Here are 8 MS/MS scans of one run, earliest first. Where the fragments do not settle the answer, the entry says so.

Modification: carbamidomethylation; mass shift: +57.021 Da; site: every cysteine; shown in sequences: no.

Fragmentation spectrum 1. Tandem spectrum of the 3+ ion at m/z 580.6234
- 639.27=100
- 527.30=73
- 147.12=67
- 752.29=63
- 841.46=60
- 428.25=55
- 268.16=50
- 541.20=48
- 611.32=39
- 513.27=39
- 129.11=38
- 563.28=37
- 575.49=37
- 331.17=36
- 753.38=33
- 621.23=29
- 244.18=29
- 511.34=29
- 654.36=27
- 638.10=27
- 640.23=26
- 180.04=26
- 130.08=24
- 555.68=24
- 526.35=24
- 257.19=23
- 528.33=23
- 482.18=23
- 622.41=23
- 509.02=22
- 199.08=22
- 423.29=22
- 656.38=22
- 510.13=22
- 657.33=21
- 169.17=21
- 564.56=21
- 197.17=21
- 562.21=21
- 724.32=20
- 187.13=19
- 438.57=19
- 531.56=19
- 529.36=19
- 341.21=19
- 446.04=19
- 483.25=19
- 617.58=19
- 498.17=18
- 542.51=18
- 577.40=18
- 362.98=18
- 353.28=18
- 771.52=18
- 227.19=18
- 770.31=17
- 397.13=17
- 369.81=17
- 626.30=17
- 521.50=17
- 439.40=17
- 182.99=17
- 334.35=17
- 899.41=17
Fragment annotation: y(1)+ at 147.12 | y(3)+ at 331.17 | y(5)+ at 527.30 | y(6)+ at 656.38 | y(8)+ at 841.46 | b(5)+ at 639.27 | b(6)+ at 752.29 | b(7)+ at 899.41 | b(3)-H3PO4+ at 341.21 | b(4)-H3PO4+ at 428.25 | b(5)-H3PO4+ at 541.20 | b(5)-H2O+ at 621.23 | b(6)-H3PO4+ at 654.36 | a(2)+ at 244.18 | a(4)+ at 498.17 | a(6)+ at 724.32 | a(1)+ or y(1)-H2O+ at 129.11 | y(5)+ M+1 at 528.33 | b(5)+ M+1 at 640.23 | b(6)+ M+1 at 753.38
Candidates, best first:
* RDS[+79.9663]SIIM[+15.9949]ANEPVAIK (prob. 70%)
* RDSS[+79.9663]IIM[+15.9949]ANEPVAIK (prob. 30%)
Precursor neutral mass: 1738.848 Da

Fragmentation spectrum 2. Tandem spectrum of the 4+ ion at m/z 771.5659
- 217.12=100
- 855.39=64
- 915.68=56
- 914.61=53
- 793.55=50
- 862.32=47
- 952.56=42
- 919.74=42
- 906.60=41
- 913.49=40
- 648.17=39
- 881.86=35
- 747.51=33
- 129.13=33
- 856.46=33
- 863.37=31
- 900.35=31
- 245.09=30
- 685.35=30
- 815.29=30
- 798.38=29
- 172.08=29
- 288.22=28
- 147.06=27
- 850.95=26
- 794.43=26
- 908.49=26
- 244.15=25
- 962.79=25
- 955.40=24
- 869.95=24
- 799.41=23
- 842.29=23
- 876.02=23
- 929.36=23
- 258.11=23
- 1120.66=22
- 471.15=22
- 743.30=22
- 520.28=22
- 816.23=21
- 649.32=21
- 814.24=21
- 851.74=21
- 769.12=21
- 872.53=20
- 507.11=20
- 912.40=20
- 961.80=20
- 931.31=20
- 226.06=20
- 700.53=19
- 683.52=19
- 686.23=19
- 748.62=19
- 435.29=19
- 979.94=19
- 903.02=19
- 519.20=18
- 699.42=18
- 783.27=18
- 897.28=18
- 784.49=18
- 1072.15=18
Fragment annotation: y(1)+ at 147.06 | y(4)+ at 519.20 | y(5)+ at 648.17 | y(7)+ at 862.32 | y(14)++ at 842.29 | y(15)++ at 900.35 | b(2)+ at 245.09 | y(1)-H2O+ at 129.13 | y(2)-H2O+ at 258.11 | y(14)-H3PO4++ at 793.55 | y(16)-H3PO4++ at 915.68 | y(16)-H2O++ at 955.40 | b(8)-H3PO4+ at 929.36 | b(13)-H2O++ at 798.38 | b(16)-H3PO4++ at 962.79 | a(2)+ at 217.12 | b(7)-H3PO4+ or y(13)++ at 814.24 | y(17)-H3PO4++ or b(24)+++ at 979.94 | parent-H3PO4++++ at 747.51 | y(5)+ M+1 at 649.32 | y(7)+ M+1 at 863.37
Candidates, best first:
* MLDRNS[+79.9663]DDEEDGRVQT[+79.9663]LSDVENEEK (prob. 55%)
* MLDRNS[+79.9663]DDEEDGRVQTLS[+79.9663]DVENEEK (prob. 40%)
Precursor neutral mass: 3082.234 Da

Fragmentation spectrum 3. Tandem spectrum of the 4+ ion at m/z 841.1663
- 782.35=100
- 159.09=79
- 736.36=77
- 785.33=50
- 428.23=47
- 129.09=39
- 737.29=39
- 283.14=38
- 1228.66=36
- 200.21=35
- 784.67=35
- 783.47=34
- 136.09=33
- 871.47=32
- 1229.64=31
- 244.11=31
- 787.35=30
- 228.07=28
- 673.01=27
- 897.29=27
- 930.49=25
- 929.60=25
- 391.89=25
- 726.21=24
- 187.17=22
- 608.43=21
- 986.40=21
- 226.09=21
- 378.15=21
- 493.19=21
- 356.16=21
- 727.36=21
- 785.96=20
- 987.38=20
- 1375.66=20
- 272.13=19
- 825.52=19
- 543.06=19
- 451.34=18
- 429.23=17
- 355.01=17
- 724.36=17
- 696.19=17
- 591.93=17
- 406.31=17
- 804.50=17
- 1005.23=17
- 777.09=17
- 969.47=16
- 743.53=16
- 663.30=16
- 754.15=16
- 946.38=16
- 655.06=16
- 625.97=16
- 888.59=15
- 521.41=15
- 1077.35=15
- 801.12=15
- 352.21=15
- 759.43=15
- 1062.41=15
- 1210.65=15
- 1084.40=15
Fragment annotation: y(2)+ at 244.11 | y(4)+ at 428.23 | y(7)+ at 782.35 | y(7)++ at 391.89 | y(8)+ at 929.60 | y(13)++ at 736.36 | b(3)++ at 159.09 | b(9)+ at 969.47 | b(10)+ at 1084.40 | b(10)++ at 543.06 | b(15)++ at 804.50 | y(1)-H2O+ at 129.09 | y(2)-H2O+ at 226.09 | y(15)-H2O++ at 825.52 | b(4)-H2O+ at 356.16 | b(7)-H2O+ at 724.36 | b(9)-H3PO4+ at 871.47 | b(10)-H3PO4+ at 986.40 | b(17)-H2O++ at 888.59 | b(17)++ or b(18)-H3PO4++ at 897.29 | b(18)++ or b(27)-H3PO4+++ at 946.38 | y(4)+ M+1 at 429.23 | y(7)+ M+1 at 783.47
Candidates, best first:
* KTSGS[+79.9663]SNINDKIPGQSVPPPNSFFPQEPSPK (prob. 30%)
* KTS[+79.9663]GSSNINDKIPGQSVPPPNSFFPQEPSPK (prob. 25%)
* KTSGSS[+79.9663]NINDKIPGQSVPPPNSFFPQEPSPK (prob. 20%)
* KT[+79.9663]SGSSNINDKIPGQSVPPPNSFFPQEPSPK (prob. 15%)
Precursor neutral mass: 3360.636 Da

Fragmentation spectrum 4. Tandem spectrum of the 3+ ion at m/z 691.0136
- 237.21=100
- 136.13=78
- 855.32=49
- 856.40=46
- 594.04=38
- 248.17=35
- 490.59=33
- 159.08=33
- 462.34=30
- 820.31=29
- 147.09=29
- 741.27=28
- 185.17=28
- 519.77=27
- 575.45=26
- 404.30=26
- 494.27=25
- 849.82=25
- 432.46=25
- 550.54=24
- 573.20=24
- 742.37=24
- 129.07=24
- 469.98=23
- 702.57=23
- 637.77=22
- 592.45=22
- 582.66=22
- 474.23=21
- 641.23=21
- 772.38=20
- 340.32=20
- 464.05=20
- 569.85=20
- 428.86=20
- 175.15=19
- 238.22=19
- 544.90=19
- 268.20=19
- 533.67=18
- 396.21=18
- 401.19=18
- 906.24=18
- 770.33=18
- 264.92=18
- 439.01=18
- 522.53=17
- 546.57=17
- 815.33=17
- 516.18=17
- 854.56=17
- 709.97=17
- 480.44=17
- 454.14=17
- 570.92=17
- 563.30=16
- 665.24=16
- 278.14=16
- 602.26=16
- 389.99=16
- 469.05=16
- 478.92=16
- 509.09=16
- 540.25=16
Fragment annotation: y(1)+ at 147.09 | y(2)+ at 248.17 | y(4)+ at 474.23 | y(5)+ at 573.20 | y(8)+ at 855.32 | y(16)++ at 820.31 | b(2)+ at 264.92 | b(13)-H3PO4++ at 665.24 | a(2)+ at 237.21 | Y immonium at 136.13
Candidates, best first:
* TYS[+79.9663]TTSAHSSINPAVLLTK (prob. 25%)
* TYSTTSAHSS[+79.9663]INPAVLLTK (prob. 25%)
* TYSTTSAHS[+79.9663]SINPAVLLTK (prob. 25%)
* TYSTTS[+79.9663]AHSSINPAVLLTK (prob. 5%)
* something else (prob. 20%)
Precursor neutral mass: 2070.019 Da

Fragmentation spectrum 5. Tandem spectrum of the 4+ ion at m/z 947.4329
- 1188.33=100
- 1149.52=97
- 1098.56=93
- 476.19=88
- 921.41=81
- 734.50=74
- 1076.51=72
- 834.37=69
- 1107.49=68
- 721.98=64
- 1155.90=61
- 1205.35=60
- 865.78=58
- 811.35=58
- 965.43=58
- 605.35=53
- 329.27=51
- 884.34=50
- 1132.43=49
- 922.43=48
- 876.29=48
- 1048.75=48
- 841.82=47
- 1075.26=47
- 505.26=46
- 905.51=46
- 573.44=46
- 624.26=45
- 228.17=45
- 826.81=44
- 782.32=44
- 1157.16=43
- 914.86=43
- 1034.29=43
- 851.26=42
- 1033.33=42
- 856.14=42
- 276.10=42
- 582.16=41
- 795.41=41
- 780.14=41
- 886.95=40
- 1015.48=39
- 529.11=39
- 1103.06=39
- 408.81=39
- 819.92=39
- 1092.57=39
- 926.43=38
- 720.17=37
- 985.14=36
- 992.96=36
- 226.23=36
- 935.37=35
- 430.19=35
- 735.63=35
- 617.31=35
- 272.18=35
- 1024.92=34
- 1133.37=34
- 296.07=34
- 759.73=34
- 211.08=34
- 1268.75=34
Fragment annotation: y(2)+ at 276.10 | y(4)+ at 476.19 | y(5)+ at 605.35 | y(7)+ at 834.37 | y(8)+ at 921.41 | y(10)+ at 1092.57 | y(11)+ at 1149.52 | b(2)+ at 228.17 | b(7)+ at 795.41 | b(14)++ at 811.35 | b(17)++ at 992.96 | y(8)+ M+1 at 922.43
Candidates, best first:
* LNVETHTSS[+79.9663]DIDNDILHVGAPTDLGGNSNDEAETR (prob. 40%)
* LNVETHTS[+79.9663]SDIDNDILHVGAPTDLGGNSNDEAETR (prob. 25%)
* LNVET[+79.9663]HTSSDIDNDILHVGAPTDLGGNSNDEAETR (prob. 15%)
* LNVETHT[+79.9663]SSDIDNDILHVGAPTDLGGNSNDEAETR (prob. 10%)
Precursor neutral mass: 3785.702 Da

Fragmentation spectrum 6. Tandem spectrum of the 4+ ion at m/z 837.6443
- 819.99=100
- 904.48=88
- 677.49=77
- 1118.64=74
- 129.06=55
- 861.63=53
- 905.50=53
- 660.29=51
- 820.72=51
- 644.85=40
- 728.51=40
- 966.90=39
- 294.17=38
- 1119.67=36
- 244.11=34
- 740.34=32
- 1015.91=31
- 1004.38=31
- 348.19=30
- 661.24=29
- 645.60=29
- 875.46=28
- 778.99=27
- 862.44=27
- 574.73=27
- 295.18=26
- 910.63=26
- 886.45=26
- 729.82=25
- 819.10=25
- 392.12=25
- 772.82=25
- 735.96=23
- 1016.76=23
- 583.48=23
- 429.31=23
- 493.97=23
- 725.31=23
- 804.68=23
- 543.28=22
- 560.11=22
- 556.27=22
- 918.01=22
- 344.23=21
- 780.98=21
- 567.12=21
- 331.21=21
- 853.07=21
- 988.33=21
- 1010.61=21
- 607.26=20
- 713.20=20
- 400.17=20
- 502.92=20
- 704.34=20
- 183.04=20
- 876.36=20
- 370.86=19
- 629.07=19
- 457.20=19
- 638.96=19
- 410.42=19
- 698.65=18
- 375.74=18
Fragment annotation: y(3)+ at 348.19 | y(6)+ at 660.29 | y(8)+ at 904.48 | y(14)++ at 820.72 | y(17)++ at 1015.91 | b(3)+ at 344.23 | b(7)+ at 728.51 | b(8)+ at 875.46 | b(9)+ at 1004.38 | b(9)++ at 502.92 | y(1)-H2O+ at 129.06 | y(2)-NH3+ at 244.11 | y(8)-H2O+ at 886.45 | y(16)-H3PO4++ at 910.63 | b(5)-NH3+ at 543.28 | y(6)+ M+1 at 661.24 | b(8)+ M+1 at 876.36 | y(8)+ M+1 at 905.50
Candidates, best first:
* TKNESPAFEESPLT[+79.9663]PNVS[+79.9663]NLKPFPSQSNK (prob. 75%)
* TKNESPAFEES[+79.9663]PLTPNVS[+79.9663]NLKPFPSQSNK (prob. 15%)
Precursor neutral mass: 3346.548 Da

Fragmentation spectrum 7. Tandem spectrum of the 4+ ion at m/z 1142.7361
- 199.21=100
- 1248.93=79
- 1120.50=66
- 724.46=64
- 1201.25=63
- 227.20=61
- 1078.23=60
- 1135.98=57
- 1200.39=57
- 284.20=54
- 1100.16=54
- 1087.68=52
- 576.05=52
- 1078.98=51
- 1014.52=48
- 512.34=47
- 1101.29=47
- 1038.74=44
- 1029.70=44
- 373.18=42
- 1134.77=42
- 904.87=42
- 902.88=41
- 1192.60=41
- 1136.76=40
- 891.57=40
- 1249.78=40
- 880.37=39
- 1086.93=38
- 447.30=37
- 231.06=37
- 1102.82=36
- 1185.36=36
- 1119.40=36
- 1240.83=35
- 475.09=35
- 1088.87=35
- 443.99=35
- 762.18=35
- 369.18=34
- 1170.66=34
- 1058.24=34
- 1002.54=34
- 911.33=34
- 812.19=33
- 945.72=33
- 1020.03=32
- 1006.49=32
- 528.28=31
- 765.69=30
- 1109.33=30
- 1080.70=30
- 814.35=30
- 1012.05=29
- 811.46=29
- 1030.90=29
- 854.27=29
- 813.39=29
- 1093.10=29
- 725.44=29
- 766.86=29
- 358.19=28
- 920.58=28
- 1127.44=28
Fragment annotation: y(4)+ at 447.30 | y(7)+ at 762.18 | y(8)+ at 891.57 | y(10)+ at 1119.40 | y(19)++ at 1127.44 | y(20)++ at 1185.36 | b(2)+ at 227.20 | b(3)+ at 284.20 | b(11)+ at 1170.66 | a(2)+ at 199.21
Candidates, best first:
* IIGINNTESIDEDDDDDVLLDDS[+79.9663]DNNT[+79.9663]AKEEVEGEEGSRK (prob. 85%)
* something else (prob. 15%)
Precursor error: +7.6 ppm
Precursor neutral mass: 4566.915 Da
Stretches of unproven order: I4-D11, E12-L20, D22-E30, E31-V32, G34-E36, G37-K40

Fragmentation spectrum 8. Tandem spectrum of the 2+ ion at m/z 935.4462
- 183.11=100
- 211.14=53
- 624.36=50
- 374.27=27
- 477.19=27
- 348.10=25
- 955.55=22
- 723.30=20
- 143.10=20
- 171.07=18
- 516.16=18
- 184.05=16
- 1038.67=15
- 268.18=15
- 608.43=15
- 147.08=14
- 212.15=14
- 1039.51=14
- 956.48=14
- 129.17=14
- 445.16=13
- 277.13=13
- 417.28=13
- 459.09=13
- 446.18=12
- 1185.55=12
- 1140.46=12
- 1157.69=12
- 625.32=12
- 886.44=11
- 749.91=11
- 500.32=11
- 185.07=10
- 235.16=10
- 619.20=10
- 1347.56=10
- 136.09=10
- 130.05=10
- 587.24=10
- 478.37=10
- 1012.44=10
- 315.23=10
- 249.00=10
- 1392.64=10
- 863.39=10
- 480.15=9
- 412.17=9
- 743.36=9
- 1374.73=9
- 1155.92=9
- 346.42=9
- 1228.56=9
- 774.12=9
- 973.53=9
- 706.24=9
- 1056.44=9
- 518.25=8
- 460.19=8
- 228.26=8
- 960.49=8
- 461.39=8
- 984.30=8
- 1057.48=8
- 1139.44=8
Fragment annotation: y(1)+ at 147.08 | y(3)+ at 348.10 | y(4)+ at 477.19 | y(5)+ at 624.36 | y(6)+ at 723.30 | y(8)+ at 973.53 | b(2)+ at 171.07 | b(3)+ at 268.18 | b(9)+ at 984.30 | y(9)-H2O+ at 1056.44 | a(2)+ at 143.10 | a(6)+ at 587.24 | y(7)+ or b(9)-H3PO4+ at 886.44 | y(11)-H3PO4+ or b(11)-H2O+ at 1228.56 | Y immonium at 136.09 | y(4)+ M+1 at 478.37 | y(5)+ M+1 at 625.32
Candidates, best first:
* AVPIYAT[+79.9663]TSYVFENSK (prob. 40%)
* AVPIYATT[+79.9663]SYVFENSK (prob. 30%)
* AVPIYATTS[+79.9663]YVFENSK (prob. 25%)
Precursor neutral mass: 1868.878 Da

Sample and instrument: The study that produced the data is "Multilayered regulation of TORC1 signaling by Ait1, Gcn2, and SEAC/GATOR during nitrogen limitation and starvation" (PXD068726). Organism of origin: Saccharomyces cerevisiae. The proteins underwent trypsin digestion. Spectrometer: Orbitrap Fusion Lumos. The fragment scans are low resolution (about ±0.5 m/z).